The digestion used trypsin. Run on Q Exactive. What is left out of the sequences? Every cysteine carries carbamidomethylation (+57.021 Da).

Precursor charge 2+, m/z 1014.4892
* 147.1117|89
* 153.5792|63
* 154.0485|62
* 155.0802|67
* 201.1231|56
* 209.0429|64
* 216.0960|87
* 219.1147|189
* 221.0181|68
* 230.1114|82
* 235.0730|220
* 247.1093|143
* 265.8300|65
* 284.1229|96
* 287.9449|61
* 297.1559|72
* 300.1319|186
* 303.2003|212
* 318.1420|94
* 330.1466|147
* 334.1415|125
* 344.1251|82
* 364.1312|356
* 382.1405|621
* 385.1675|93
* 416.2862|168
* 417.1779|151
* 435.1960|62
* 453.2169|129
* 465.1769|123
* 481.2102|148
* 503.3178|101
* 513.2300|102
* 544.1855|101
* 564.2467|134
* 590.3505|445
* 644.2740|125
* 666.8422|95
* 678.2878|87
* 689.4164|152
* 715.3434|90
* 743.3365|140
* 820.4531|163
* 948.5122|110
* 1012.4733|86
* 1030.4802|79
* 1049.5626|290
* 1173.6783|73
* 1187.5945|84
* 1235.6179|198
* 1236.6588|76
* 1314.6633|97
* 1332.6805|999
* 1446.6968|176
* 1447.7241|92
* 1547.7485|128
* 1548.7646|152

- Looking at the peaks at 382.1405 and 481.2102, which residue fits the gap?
  They sit 99.0697 apart, and that matches valine (V) (residue mass 99.0684).

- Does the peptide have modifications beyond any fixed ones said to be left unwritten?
  The answer is yes: oxidation on M3.

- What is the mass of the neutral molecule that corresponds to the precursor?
  Multiplying (m/z − 1.00728) by 2 gives a neutral mass of 2026.964 Da.

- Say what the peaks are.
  {"147.1117": "y1", "303.2003": "y3", "416.2862": "y4", "503.3178": "y5", "590.3505": "y6", "689.4164": "y7", "820.4531": "y8", "948.5122": "y9", "1049.5626": "y10", "1235.6179": "y12", "1332.6805": "y13", "666.8422": "y13++", "1446.6968": "y14", "1547.7485": "y15", "382.1405": "b3", "481.2102": "b4", "1314.6633": "y13-H2O", "715.3434": "y14-NH3++", "318.1420": "b3-CH4SO", "364.1312": "b3-H2O", "564.2467": "b5-H2O", "678.2878": "b6-H2O", "453.2169": "a4", "155.0802": "PG internal", "201.1231": "VT internal", "216.0960": "TN internal", "219.1147": "M[+15.9949]V-CO internal", "230.1114": "TQ internal", "235.0730": "SM[+15.9949] internal", "247.1093": "M[+15.9949]V internal", "284.1229": "PGE internal", "334.1415": "SM[+15.9949]V internal", "385.1675": "PGET internal", "513.2300": "PGETQ internal", "1548.7646": "y15 M+1"}

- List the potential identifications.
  {"FSM[+15.9949]VTNPGETQMVSSLGVK": 0.99}

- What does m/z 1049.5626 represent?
  The ion y10 gives the peak at m/z 1049.5626; it corresponds to the last 10 residues (TQMVSSLGVK), charge 1+.

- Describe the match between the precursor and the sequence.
  Calculated m/z: 1014.4925; error: -3.2 ppm.